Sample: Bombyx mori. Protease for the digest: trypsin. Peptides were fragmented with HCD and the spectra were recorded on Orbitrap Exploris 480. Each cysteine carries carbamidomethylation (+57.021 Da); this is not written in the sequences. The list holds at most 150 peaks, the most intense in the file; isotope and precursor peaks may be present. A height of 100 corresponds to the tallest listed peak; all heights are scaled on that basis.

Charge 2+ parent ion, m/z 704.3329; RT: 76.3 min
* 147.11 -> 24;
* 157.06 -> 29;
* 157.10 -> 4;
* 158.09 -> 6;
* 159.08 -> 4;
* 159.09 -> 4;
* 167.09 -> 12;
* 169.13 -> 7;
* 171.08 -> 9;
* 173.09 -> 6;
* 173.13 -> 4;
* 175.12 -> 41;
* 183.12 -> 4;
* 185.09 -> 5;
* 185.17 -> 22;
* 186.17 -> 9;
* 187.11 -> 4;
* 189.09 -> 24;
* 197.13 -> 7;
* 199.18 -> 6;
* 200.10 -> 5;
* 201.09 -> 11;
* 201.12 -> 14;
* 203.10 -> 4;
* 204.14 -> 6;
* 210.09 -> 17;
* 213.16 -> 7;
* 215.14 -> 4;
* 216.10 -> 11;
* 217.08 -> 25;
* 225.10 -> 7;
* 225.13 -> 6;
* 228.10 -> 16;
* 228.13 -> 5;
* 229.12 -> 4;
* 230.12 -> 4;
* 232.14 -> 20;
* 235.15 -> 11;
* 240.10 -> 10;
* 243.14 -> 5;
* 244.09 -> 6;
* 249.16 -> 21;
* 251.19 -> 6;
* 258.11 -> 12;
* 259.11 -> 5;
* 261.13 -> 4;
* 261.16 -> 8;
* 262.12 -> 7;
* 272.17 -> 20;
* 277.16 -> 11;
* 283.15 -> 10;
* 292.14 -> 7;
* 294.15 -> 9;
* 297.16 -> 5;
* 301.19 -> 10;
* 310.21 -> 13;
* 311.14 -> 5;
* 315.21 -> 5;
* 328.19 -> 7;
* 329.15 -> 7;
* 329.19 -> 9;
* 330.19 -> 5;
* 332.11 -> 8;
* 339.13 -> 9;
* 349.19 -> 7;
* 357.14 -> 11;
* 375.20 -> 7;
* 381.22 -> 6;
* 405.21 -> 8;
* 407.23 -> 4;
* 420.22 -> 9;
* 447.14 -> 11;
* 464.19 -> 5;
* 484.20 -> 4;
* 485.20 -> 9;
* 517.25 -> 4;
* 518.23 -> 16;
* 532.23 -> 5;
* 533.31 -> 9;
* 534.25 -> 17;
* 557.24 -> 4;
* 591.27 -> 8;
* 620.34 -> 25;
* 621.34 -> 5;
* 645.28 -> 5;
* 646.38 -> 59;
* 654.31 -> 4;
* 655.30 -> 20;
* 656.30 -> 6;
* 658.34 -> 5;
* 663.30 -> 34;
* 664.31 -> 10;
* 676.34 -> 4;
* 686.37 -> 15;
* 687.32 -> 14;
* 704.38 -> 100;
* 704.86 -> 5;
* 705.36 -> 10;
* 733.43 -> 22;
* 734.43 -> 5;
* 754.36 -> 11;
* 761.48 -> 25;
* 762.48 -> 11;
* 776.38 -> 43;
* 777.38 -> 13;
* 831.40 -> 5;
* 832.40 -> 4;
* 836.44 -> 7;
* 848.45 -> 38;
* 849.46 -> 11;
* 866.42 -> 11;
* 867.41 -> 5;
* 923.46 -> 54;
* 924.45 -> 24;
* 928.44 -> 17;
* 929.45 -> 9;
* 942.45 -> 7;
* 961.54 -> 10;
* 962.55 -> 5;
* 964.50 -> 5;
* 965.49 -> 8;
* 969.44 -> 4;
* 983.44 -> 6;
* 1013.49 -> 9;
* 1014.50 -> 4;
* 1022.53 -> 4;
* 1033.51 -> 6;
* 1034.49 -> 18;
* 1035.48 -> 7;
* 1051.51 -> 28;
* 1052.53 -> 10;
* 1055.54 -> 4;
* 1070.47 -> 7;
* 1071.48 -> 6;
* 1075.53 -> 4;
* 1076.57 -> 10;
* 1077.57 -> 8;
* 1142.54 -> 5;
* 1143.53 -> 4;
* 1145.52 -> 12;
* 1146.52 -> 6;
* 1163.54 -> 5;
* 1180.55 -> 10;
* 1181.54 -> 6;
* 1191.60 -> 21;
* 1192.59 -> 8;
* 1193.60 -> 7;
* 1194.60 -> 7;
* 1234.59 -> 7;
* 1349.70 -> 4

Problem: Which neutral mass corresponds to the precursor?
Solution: The calculation (m/z − 1.00728) × 2 returns 1406.651 Da.

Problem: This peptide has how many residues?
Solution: A total of 13 residues.

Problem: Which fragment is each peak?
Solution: y1-NH3 (158.09), y1 (175.12), a2 (189.09), b2 (217.08), b3 (332.11), y3 (349.19), y4 (420.22), b4 (447.14), y5 (533.31), y6 (620.34), y6 iso1 (621.34), y7 (733.43), y7 iso1 (734.43), y8 (848.45), y8 iso1 (849.46), y9 (961.54), y10 (1076.57), y10 iso1 (1077.57), y11 (1191.60)

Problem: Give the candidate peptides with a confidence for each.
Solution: SEDDLDLSLASSR (0.90)